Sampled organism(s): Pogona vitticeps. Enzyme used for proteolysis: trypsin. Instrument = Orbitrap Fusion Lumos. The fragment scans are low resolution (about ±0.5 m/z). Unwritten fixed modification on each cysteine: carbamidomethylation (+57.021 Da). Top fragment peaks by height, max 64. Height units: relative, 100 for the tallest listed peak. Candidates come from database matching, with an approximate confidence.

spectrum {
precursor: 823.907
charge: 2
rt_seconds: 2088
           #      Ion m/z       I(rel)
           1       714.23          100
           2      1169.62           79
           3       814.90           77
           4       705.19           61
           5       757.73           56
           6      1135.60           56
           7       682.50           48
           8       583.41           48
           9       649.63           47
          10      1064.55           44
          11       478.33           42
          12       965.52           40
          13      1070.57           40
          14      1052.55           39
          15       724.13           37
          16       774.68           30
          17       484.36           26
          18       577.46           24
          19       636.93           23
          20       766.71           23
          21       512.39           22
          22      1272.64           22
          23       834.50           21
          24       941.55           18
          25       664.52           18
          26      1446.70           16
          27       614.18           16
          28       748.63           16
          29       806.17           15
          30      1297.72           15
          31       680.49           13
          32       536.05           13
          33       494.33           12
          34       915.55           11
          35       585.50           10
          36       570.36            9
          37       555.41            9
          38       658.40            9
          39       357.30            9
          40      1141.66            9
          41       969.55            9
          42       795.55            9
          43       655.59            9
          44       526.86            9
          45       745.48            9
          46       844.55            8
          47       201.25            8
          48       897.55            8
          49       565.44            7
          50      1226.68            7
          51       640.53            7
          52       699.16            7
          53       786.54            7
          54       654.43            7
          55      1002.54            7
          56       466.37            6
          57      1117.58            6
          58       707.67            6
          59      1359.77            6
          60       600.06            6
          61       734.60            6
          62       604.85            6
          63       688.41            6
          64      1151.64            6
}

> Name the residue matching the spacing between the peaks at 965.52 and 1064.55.
Measured gap 99.03 versus residue mass 99.07: a match to valine (V).

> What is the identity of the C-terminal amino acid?
Aspartate, written D.

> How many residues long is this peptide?
15 amino acid residues.

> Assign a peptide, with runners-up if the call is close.
VTSSHAVMKEVKESD
ID confidence: 99%
Alternative assignments: none in contention

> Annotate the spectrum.
b2 201.25
b4-H2O 357.30
y4 478.33
a5 484.36
b5-H2O 494.33
b5 512.39
b10++ 536.05
a6 555.41
b6-H2O 565.44
y5 577.46
b6 583.41
b11++ 585.50
y11++ 636.93
b12++ 649.63
a7 654.43
y12++ 680.49
b7 682.50
y6-H2O 688.41
y13++ 724.13
b14++ 757.73
y14++ 774.68
precursor-H2O++ 814.90
y7 834.50
b9 941.55
y8 965.52
b10-H2O 1052.55
y9 1064.55
b10 1070.57
y10-H2O 1117.58
y10 1135.60
a11 1141.66
b11-H2O 1151.64
b11 1169.62
y11 1272.64
b12 1297.72
y12 1359.77
y13 1446.70

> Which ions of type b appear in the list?
b2, b5, b6, b7, b9, b10, b11, b12 and b14.

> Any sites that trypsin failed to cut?
Yes, 2; the enzyme did not cut after K9 and K12.

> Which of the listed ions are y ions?
y4, y5, y7, y8, y9, y10, y11, y12, y13 and y14.